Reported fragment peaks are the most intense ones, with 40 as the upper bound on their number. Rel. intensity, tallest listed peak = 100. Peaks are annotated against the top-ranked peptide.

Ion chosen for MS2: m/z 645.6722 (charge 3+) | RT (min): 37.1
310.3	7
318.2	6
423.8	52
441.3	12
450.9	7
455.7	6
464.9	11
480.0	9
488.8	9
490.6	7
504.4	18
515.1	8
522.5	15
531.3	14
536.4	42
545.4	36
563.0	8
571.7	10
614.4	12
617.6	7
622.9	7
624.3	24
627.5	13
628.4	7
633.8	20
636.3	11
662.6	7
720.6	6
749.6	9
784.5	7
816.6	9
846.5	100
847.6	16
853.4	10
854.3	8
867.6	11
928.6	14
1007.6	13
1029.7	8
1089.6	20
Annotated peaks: nothing assigned
Top hit: none found
Observed mass: 1933.995 Da

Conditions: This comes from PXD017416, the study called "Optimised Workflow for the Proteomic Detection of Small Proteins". Sample origin: Bacillus subtilis subsp. subtilis str. 168. Proteolysis: trypsin. Precursor fragmentation: CID. Expect fragment mass errors of up to 0.5 m/z.